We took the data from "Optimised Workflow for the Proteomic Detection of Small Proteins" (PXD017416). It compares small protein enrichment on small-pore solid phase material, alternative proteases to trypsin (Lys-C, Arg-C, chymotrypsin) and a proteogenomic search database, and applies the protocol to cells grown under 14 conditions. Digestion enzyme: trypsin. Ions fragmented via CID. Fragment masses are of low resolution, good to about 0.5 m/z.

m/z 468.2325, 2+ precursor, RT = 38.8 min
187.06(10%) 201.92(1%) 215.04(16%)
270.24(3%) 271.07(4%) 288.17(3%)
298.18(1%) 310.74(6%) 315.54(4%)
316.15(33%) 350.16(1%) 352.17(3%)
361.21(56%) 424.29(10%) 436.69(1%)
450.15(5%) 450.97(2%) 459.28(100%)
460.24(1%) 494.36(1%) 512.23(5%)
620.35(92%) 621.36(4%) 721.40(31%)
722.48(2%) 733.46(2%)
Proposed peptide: DVTPVPHNG
Est. probability: 75%
Close rivals: something unlisted (prob. 25%)
Explained peaks: 187.06 a2; 215.04 b2; 288.17 a3; 298.18 b3-H2O; 310.74 y6++; 316.15 b3; 352.17 y7-H2O++; 361.21 y7++; 424.29 y4; 459.28 precursor-H2O++; 512.23 b5; 620.35 y6; 621.36 y6 iso1; 721.40 y7; 722.48 y7 iso1